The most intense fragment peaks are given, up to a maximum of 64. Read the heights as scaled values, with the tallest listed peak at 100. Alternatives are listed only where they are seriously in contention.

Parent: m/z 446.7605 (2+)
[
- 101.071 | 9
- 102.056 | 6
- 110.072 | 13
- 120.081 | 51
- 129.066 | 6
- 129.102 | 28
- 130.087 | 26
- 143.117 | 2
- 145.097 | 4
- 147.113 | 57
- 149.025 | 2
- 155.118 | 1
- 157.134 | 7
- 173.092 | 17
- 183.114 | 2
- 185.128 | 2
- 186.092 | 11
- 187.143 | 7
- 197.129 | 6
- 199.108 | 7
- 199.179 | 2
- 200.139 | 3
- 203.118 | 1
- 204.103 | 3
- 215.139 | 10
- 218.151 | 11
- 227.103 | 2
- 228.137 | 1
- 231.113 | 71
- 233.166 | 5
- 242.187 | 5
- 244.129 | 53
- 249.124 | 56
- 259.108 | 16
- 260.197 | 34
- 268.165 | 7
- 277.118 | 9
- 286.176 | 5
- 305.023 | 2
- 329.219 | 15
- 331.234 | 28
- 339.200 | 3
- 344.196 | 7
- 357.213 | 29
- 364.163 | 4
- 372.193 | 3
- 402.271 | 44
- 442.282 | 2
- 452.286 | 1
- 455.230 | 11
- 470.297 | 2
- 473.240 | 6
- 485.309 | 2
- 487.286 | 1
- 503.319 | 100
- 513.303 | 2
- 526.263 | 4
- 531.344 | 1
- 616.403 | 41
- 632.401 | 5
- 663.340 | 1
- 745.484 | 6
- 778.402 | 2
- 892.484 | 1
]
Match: EFITAAIK - 99%
Chemical formula: C42H69N9O12; Calculated monoisotopic mass: 891.5066 Da; Matched intensity: 75%; Bond coverage: 6 of 7; Organism: Bacillus subtilis; Stretches of unproven order: E1-F2
Peaks accounted for:
| m/z | ion |
|---|---|
| 102.056 | a1 |
| 120.081 | Imm-F |
| 129.102 | y1-H2O |
| 130.087 | y1-NH3 |
| 145.097 | internal TA-CO |
| 147.113 | y1 |
| 157.134 | internal AI-CO |
| 173.092 | internal TA |
| 185.128 | internal AI |
| 187.143 | internal IT-CO |
| 197.129 | internal IT-H2O |
| 215.139 | internal IT |
| 242.187 | y2-H2O |
| 244.129 | internal TAA |
| 249.124 | a2 |
| 259.108 | b2-H2O |
| 260.197 | y2 |
| 268.165 | internal ITA-H2O |
| 277.118 | b2 |
| 286.176 | internal ITA |
| 331.234 | y3 |
| 357.213 | internal ITAA |
| 372.193 | b3-H2O |
| 402.271 | y4 |
| 473.240 | b4-H2O |
| 485.309 | y5-H2O |
| 503.319 | y5 |
| 616.403 | y6 |

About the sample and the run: The specimen is from Bacillus subtilis subsp. subtilis str. 168. The protease here was trypsin. MS instrument: Q Exactive.